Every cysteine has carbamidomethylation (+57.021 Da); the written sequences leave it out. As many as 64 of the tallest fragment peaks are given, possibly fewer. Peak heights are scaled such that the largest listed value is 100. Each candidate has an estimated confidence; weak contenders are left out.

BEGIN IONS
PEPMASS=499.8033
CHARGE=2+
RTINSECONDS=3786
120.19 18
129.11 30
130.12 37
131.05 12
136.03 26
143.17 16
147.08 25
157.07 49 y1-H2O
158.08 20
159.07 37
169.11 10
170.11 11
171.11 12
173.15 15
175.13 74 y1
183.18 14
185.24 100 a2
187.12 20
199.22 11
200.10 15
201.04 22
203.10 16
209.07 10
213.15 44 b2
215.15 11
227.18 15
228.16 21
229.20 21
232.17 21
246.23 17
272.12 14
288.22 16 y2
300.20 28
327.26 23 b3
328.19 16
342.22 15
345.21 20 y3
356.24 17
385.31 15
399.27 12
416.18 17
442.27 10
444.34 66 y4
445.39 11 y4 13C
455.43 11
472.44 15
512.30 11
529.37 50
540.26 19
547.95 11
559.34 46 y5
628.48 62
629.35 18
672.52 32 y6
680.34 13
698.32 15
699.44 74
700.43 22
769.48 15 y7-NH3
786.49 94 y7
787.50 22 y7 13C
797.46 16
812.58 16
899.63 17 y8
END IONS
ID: VLNIDVGLR, confident
Calculated monoisotopic mass: 997.5920 Da
Matched intensity: 39%
Backbone bonds with an ion: 8 of 8
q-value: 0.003
Source protein: AMP-binding enzyme (MSMEG_3468, A0QXY3)
Residues: 113-121
Protein's organism: Mycolicibacterium smegmatis

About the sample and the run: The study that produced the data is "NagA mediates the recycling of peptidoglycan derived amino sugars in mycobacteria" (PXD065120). The sample is from Mycolicibacterium smegmatis. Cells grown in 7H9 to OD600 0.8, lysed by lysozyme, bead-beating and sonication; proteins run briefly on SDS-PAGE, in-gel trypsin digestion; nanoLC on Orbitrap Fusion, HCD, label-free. Experimental condition: material: whole cells; medium: Middlebrook 7H9; time: mid-exponential phase (OD600 0.8); genotype: wild type. Proteins were cut into peptides with trypsin. Note that the instrument was Orbitrap Fusion. Fragment m/z values are accurate only to about 0.5.